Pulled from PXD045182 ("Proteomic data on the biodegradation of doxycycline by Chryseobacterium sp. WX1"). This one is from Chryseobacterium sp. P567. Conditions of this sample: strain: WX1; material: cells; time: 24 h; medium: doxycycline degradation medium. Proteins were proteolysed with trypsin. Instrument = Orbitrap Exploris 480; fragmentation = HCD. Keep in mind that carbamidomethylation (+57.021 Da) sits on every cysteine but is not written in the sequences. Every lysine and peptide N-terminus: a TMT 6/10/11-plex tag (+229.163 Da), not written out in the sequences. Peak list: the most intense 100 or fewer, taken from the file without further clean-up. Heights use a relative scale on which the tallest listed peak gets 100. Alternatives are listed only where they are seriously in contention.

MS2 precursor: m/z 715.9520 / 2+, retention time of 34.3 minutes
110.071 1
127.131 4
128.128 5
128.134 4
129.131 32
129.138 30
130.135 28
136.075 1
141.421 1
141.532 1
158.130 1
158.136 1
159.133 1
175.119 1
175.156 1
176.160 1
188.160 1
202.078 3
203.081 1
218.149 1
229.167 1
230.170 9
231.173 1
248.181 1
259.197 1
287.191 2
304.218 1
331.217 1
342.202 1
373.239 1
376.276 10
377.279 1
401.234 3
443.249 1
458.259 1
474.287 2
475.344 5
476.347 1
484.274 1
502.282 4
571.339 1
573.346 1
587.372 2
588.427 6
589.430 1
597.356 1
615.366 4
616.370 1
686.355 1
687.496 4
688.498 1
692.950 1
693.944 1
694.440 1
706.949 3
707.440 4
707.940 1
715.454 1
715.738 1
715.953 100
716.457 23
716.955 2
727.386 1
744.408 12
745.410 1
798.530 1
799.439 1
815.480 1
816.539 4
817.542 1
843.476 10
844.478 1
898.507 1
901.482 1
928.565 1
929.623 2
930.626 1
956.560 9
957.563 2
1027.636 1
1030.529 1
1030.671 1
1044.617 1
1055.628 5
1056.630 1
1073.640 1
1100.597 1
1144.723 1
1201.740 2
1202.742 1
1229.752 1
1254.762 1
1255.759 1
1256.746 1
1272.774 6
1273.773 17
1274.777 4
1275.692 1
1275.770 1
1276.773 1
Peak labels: reporter at 127.131; reporter at 128.128; reporter at 128.134; reporter at 129.131; reporter at 129.138; reporter at 130.135; whole tag at 230.170; whole tag 13C at 231.173; a1 at 259.197; b1 at 287.191; internal LEV at 342.202; a2 at 373.239; y1 at 376.276; y1 13C at 377.279; b2 at 401.234; internal TLEV at 443.249; a3 at 474.287; y2 at 475.344; y2 13C at 476.347; b3-H2O at 484.274; b3 at 502.282; a4 at 587.372; y3 at 588.427; y3 13C at 589.430; b4-H2O at 597.356; b4 at 615.366; b4 13C at 616.370; y4 at 687.496; y4 13C at 688.498; precursor-H2O²⁺ at 706.949; precursor-NH3²⁺ at 707.440; precursor-NH3²⁺ 13C at 707.940; precursor²⁺ at 715.953; precursor²⁺ 13C at 716.457; precursor²⁺ 13C2 at 716.955; b5-NH3 at 727.386; b5 at 744.408; b5 13C at 745.410; y5-H2O at 798.530; a6 at 815.480; y5 at 816.539; y5 13C at 817.542; b6 at 843.476; b6 13C at 844.478; a7 at 928.565; y6 at 929.623; y6 13C at 930.626; b7 at 956.560; b7 13C at 957.563; a8 at 1027.636; y7 at 1030.671; b8 at 1055.628; b8 13C at 1056.630; y8 at 1144.723
Rank 1: GNTLEVLVK (confident)
Monoisotopic mass: 1429.8910 Da
Error: -1.1 ppm
Explained intensity: 86%
Cleavages seen: 8 of 8
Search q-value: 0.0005
Precursor neutral mass: 1429.889 Da